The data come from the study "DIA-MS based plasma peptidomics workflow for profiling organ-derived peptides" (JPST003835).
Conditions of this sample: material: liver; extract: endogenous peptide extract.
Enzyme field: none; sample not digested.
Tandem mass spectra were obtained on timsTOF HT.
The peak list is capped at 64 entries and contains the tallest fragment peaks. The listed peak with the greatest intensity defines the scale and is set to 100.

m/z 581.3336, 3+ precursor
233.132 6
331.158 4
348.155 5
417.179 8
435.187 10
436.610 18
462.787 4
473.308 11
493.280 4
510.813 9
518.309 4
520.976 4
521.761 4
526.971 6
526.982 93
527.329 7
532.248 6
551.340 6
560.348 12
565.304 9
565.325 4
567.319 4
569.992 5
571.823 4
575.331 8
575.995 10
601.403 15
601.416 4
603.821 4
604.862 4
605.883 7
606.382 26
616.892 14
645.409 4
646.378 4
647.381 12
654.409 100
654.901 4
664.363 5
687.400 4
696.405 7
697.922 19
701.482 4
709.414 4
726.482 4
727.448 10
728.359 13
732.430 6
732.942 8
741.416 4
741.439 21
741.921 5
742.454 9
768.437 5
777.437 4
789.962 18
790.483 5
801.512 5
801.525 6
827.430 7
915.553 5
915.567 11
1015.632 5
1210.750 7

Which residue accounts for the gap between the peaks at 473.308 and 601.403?
The residue mass of lysine (K) is 128.095, which matches the gap of 128.095.

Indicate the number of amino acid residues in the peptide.
17 amino acid residues.

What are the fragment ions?
a2 = 233.132, b3 = 348.155, b4-H2O = 417.179, b4 = 435.187, y5 = 473.308, y16 3+ = 526.982, p-H2O 3+ = 575.331, y6 = 601.403, y12 2+ = 605.883, y13 2+ = 654.409, y14 2+ = 697.922, b7 = 728.359, y15-H2O 2+ = 732.430, y15 2+ = 741.439, b15-H2O 2+ = 768.437, b15 2+ = 777.437, y16 2+ = 789.962, y8 = 801.525, b8 = 827.430, y9 = 915.567, y12 = 1210.750

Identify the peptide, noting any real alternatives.
1. YPSSPPVVNTVKGKVLG (0.99)